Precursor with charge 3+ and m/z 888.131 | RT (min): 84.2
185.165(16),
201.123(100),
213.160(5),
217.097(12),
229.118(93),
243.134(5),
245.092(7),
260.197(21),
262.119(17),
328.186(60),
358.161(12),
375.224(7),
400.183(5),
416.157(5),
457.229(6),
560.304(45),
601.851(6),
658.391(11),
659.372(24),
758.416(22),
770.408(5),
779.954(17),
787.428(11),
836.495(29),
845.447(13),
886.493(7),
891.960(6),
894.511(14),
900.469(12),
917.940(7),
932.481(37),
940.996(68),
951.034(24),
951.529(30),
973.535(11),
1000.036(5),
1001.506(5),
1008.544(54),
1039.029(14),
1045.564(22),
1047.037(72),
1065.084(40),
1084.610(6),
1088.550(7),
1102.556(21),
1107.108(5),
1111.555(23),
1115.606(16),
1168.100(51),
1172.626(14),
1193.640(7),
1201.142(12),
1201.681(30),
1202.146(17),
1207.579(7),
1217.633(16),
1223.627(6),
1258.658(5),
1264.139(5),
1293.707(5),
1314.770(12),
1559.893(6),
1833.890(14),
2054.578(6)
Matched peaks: {"y2 +LK": 260.20, "y3 +D": 375.22, "y5 +GQ": 560.30, "y6 +V": 659.37, "y7 +Q": 787.43, "y8 +V": 886.49, "y9 +S": 973.54, "y11 +SY": 1223.63, "y17++": 941.00, "y19++ +PD": 1047.04, "y20++ +E": 1111.56, "y21++ +I": 1168.10, "y22++ +V": 1217.63, "b2 +DL": 229.12, "b3 +V": 328.19, "y7-NH3": 770.41, "y17-NH3++": 932.48, "y20-H2O++": 1102.56, "a2": 201.12, "internal LV-CO": 185.17, "internal LV": 213.16, "internal IE": 243.13, "internal VGQD": 400.18}
Putative peptide: DLVIEPDVRPAFSSYSVQVGQDLK (99%)
PTMs: none; Elemental formula: C119H188N30O39; Matched intensity: 56%

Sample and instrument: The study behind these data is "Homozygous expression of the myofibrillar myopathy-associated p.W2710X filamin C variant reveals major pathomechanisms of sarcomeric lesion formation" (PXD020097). The sample was obtained from Mus musculus. Conditions of this sample: material: soleus muscle fiber sarcoplasm, laser-microdissected; extract: tryptic digest. Proteins were cut into peptides with trypsin. Spectra from Q Exactive.